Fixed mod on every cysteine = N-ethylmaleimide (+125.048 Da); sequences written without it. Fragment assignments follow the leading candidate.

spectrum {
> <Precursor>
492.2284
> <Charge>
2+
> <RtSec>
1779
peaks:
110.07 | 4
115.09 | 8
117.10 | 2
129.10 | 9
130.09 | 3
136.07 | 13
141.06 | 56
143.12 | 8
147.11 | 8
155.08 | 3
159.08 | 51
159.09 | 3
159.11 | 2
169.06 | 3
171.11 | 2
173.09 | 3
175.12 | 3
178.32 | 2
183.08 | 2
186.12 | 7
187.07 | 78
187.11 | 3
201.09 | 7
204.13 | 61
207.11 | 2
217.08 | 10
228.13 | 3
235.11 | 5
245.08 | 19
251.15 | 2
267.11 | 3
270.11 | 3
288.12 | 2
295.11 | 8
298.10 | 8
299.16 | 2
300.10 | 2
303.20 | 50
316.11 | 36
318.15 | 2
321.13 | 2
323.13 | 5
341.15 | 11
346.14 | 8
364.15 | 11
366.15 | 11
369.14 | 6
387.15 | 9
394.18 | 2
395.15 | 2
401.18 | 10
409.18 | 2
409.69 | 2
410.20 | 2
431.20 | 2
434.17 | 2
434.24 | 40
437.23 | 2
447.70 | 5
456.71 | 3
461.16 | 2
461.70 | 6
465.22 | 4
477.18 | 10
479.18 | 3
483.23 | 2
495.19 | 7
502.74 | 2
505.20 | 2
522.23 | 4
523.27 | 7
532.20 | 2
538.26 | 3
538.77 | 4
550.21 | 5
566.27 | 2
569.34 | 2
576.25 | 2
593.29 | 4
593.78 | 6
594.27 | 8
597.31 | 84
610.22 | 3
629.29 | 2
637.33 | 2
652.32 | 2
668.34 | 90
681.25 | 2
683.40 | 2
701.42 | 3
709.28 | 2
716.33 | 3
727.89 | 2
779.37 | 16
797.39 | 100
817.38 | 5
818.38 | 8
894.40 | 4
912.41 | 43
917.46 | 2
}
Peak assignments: 797.39: y7; 668.34: y6; 597.31: y5; 187.07: b2; 204.13: y2; 159.08: a2; 303.20: y3; 912.41: y8; 434.24: y4; 316.11: b3; 245.08: int(DE); 779.37: y7-H2O; 136.07: Y immonium; 366.15: int(AYM); 364.15: int(EAY); 217.08: int(DE-CO); 129.10: y1-H2O; 387.15: b4; 298.10: b3-H2O; 295.11: int(YM); 147.11: y1; 346.14: int(EAY-H2O); 201.09: int(EA); 186.12: y2-H2O; 495.19: int(EAYM); 369.14: b4-H2O; 447.70: y8-H2O++; 235.11: int(AY); 550.21: b5; 894.40: y8-H2O; 465.22: int(AYMV); 479.18: int(DEAY); 130.09: y1-NH3; 456.71: y8++; 267.11: int(YM-CO); 169.06: b2-H2O; 187.11: y2-NH3; 173.09: int(EA-CO); 288.12: a3; 299.16: y5++; 207.11: int(AY-CO); 532.20: b5-H2O; 183.08: int(EA-H2O); 394.18: int(YMV); 681.25: b6
Interpretation: ADEAYMVGK, high
PTMs: none; Calculated mass: 982.4430 Da; Precursor mass error: -0.7 ppm; Bonds covered: 8 of 8

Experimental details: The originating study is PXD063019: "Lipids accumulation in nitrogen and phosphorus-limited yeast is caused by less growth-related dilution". The study covers Yarrowia lipolytica and Rhodotorula toruloides. The sample: strain: IFO0880; material: cells; method: label-free data-dependent acquisition, Orbitrap Fusion Lumos. Cleaved with trypsin. Method used for fragmentation: HCD.